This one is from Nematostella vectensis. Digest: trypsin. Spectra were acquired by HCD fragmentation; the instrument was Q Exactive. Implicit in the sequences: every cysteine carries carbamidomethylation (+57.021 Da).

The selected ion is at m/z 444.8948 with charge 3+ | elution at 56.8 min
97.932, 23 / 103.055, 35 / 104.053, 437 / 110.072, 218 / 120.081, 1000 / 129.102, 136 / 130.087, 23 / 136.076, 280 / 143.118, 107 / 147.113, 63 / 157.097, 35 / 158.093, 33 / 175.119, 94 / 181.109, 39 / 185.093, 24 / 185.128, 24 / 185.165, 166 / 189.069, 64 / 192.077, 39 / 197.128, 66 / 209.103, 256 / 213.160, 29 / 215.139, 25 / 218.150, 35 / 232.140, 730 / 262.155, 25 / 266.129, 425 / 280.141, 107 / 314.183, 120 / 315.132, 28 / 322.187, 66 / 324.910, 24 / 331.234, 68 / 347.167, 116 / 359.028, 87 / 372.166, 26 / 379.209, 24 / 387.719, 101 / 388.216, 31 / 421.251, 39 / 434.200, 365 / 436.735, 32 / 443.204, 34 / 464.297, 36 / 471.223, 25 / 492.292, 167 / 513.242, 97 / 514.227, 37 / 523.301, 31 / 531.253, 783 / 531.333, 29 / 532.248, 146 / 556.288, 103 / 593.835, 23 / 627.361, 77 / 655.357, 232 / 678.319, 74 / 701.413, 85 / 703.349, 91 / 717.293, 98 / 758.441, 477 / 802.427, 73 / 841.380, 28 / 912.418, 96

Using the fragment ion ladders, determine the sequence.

Precursor at m/z 444.8948 and 3+, hence neutral mass 1331.663 Da.

y ladder, read from the C-terminal end, beginning with water plus a proton (19.018):
y1 175.119: +156.101 = R
y2 232.140: +57.021 = G
y3 347.167: +115.027 = D
y4 434.200: +87.033 = S
y5 531.253: +97.053 = P
y6 678.319: +147.066 = F
y7 841.380: +163.061 = Y
y8 912.418: +71.038 = A
Last y -> MH+ (whole peptide): 420.25 = an unread stretch

From a start of one proton (1.007), the b ions read from the N-terminal end:
b2 213.160: +212.153 = possibly L/I + V
b4 421.251: +208.091 = possibly A + H
b5 492.292: +71.041 = A
b6 655.357: +163.065 = Y
b7 802.427: +147.070 = F

What the steps support is {212.153}{208.091}AYFPSDGR; they leave the rest open.

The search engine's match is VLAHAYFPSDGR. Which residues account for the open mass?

212.153 Da is VL, whose residues add up to 212.152.
208.091 Da is AH, whose residues add up to 208.096.
Its calculated mass is 1331.662 Da, and the precursor gives 1331.663.

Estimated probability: 0.99
What each peak is: 175.12 = y1 | 232.14 = y2 | 347.17 = y3 | 434.20 = y4 | 531.25 = y5 | 266.13 = y5 2+ | 678.32 = y6 | 841.38 = y7 | 912.42 = y8 | 213.16 = b2 | 421.25 = b4 | 492.29 = b5 | 655.36 = b6 | 802.43 = b7 | 158.09 = y1-NH3 | 513.24 = y5-H2O | 514.23 = y5-NH3 | 185.17 = a2 | 464.30 = a5 | 627.36 = a6 | 157.10 = int. PS-CO | 181.11 = int. AH-CO | 185.09 = int. PS | 185.13 = int. LA | 209.10 = int. AH | 280.14 = int. AHA | 322.19 = int. LAH | 372.17 = int. HAY | 443.20 = int. AHAY | 110.07 = Imm-H | 120.08 = Imm-F | 136.08 = Imm-Y